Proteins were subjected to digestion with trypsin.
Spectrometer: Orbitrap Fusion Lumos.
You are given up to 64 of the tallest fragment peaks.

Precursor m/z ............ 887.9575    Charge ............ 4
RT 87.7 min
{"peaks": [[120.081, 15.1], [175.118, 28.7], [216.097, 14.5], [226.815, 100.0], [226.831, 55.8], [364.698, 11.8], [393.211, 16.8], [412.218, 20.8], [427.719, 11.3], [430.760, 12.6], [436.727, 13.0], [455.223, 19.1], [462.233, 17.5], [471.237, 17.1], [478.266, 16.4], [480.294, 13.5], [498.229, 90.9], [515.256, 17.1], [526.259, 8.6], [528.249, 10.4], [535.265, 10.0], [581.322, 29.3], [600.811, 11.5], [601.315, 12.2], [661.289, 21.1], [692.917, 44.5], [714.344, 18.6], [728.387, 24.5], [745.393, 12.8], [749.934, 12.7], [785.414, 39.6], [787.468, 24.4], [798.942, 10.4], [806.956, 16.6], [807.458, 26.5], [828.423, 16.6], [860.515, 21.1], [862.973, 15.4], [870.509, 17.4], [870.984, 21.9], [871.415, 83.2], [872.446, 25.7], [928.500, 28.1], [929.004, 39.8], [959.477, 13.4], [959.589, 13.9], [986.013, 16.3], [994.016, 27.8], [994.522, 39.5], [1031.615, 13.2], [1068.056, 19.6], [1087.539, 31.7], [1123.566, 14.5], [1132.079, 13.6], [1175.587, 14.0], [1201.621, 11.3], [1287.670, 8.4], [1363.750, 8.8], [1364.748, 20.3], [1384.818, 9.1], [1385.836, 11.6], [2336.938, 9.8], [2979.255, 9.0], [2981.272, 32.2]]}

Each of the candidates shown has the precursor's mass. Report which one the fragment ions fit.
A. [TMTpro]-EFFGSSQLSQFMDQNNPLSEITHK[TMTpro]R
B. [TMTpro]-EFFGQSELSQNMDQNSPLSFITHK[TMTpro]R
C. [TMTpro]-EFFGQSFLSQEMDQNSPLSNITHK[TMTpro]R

A - [TMTpro]-EFFGSSQLSQFMDQNNPLSEITHK[TMTpro]R. The counts of b and y ions that match are 14 for A, 4 for B and 5 for C.

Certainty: almost certain
Fragment assignments:
175.118	y1
1384.818	y9
692.917	y9(2+)
749.934	y10(2+)
806.956	y11(2+)
870.984	y12(2+)
928.500	y13(2+)
994.016	y14(2+)
581.322	b2
728.387	b3
785.414	b4
872.446	b5
959.477	b6
1087.539	b7
412.218	internal NPLS
120.081	imm. F
807.458	y11(2+) 13C
929.004	y13(2+) 13C
994.522	y14(2+) 13C